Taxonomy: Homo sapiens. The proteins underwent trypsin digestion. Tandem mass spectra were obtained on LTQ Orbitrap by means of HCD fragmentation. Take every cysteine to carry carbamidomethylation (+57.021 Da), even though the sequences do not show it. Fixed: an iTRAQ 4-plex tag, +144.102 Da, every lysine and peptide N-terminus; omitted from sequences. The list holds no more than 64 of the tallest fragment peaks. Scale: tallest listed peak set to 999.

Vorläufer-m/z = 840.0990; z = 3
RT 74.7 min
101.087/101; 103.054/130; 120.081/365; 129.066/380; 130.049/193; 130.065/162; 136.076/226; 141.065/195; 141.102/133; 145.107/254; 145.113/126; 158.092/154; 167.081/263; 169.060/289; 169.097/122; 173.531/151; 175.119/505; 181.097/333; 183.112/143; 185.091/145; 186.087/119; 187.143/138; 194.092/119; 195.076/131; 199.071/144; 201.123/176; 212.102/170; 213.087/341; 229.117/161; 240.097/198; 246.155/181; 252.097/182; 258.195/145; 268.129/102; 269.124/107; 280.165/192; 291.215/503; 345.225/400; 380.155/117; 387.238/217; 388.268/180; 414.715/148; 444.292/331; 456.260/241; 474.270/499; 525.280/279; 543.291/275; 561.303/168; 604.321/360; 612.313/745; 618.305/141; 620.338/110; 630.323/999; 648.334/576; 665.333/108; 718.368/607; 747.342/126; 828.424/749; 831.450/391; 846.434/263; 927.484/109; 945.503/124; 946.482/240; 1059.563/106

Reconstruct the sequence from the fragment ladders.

Neutral precursor mass: 2517.275 Da, from m/z 840.0990 at charge 3+.

y series, read from the C-terminus, starting from water plus a proton (19.018):
y1 175.119: +156.101 = R
y2 246.155: +71.036 = A
y3 345.225: +99.070 = V
y4 444.292: +99.067 = V
y5 604.321: +160.029 = C(+57.02)
y6 718.368: +114.047 = N
y7 831.450: +113.082 = L/I
y8 946.482: +115.032 = D
y9 1059.563: +113.081 = L/I
Gap from the last y ion to MH+: 1458.72 = an unread stretch

b ions: N-terminus first, starting mass one proton (1.007):
b1 258.195: +257.188 = L/I with the terminal +144.10
b2 387.238: +129.043 = E
b3 474.270: +87.032 = S
b4 561.303: +87.033 = S
b5 648.334: +87.031 = S
b7 846.434: +198.100 = a gap, perhaps P + T
b8 945.503: +99.069 = V

Joining the ladders at b 945.503 and y 1059.563: 514.22 = an unread stretch

Result: LESSS<198.100>V<514.22>LDLNCVVAR, incomplete where a mass is shown. L is written for L/I.

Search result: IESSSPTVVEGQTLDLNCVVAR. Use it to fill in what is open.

198.100 Da is PT, whose residues add up to 198.100.
514.22 Da is VEGQT, whose residues add up to 514.239.
Its calculated mass is 2517.287 Da, and the precursor gives 2517.275.

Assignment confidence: very high, 99%
What each peak is: 158.092 is y1-NH3 | 167.081 is internal-SP-H2O | 175.119 is y1 | 183.112 is internal-TV-H2O | 185.091 is internal-SP | 186.087 is internal-GQ | 201.123 is internal-TV | 229.117 is internal-VE | 246.155 is y2 | 258.195 is b1 | 345.225 is y3 | 387.238 is b2 | 444.292 is y4 | 456.260 is b3-H2O | 474.270 is b3 | 543.291 is b4-H2O | 561.303 is b4 | 604.321 is y5 | 620.338 is a5 | 630.323 is b5-H2O | 648.334 is b5 | 718.368 is y6 | 828.424 is b7-H2O | 831.450 is y7 | 846.434 is b7 | 927.484 is b8-H2O | 945.503 is b8 | 946.482 is y8 | 1059.563 is y9